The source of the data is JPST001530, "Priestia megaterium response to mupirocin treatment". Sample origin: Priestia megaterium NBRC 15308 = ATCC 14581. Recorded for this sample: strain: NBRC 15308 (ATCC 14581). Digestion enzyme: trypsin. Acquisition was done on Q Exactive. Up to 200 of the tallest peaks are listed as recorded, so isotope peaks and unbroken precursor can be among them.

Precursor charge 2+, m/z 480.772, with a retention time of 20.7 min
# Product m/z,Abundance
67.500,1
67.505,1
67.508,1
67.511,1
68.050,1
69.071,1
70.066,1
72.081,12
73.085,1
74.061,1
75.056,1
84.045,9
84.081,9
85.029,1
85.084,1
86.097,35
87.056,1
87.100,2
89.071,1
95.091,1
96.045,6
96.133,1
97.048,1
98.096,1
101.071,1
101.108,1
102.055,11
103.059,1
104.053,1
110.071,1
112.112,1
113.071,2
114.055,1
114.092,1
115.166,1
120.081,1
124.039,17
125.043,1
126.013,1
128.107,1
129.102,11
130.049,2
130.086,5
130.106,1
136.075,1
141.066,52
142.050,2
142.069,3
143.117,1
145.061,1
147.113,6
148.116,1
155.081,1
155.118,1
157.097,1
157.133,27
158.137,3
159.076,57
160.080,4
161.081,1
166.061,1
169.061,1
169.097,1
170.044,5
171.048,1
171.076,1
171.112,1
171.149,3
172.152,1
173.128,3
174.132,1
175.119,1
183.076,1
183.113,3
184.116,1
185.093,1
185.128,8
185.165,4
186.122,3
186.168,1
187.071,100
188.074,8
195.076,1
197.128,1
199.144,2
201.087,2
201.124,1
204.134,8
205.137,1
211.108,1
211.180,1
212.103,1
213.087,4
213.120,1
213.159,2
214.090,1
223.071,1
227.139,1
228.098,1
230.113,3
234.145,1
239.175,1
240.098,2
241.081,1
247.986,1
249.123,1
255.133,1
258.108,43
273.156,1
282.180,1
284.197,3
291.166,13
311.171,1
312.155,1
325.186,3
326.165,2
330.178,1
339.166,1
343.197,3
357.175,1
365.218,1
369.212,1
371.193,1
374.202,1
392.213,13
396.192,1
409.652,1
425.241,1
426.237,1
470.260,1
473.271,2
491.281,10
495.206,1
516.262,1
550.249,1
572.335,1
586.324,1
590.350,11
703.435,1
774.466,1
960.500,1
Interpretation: GEAIVVTSGK
Reliability: 0.99
Elemental formula: C41H73N11O15
Monoisotopic mass: 959.5288 Da
Share of listed intensity explained: 77%
Cleavages seen: 8 of 9
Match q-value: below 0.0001
Source protein: Septum site-determining protein MinD (minD, A0A0B6A7D0)
Residues whose order the peaks leave open: G1-E2
Fragment annotation: y1 147.113, y2 204.134, y3 291.166, y4 392.213, y5 491.281, y6 590.350, y7 703.435, y8 774.466, b2 187.071, b3 258.108, b4 371.193, b5 470.260, y1-H2O 129.102, y1-NH3 130.086, y2-H2O 186.122, y3-H2O 273.156, y4-H2O 374.202, y5-H2O 473.271, y6-H2O 572.335, b2-H2O 169.061, b3-H2O 240.098, a2 159.076, a3 230.113, a4 343.197, internal SG 145.061, internal AI-CO 157.133, internal VV-CO 171.149, internal VT-CO 173.128, internal EA-H2O 183.076, internal VT-H2O 183.113, internal AI 185.128, internal IV-CO 185.165, internal VV 199.144, internal EA 201.087, internal VT 201.124, internal IV 213.159, internal AIV 284.197, immonium V 72.081, immonium T 74.061, immonium E-H2O 84.045, immonium K-NH3 84.081, immonium L/I 86.097, immonium K 101.108, immonium E 102.055, immonium V isotope 73.085, immonium K-NH3 isotope 85.084, immonium L/I isotope 87.100, immonium E isotope 103.059, y1-H2O isotope 130.106, y1 isotope 148.116, internal AI-CO isotope 158.137, a2 isotope 160.080, internal VV-CO isotope 172.152, internal VT-CO isotope 174.132, internal VT-H2O isotope 184.116, internal IV-CO isotope 186.168, b2 isotope 188.074, y2 isotope 205.137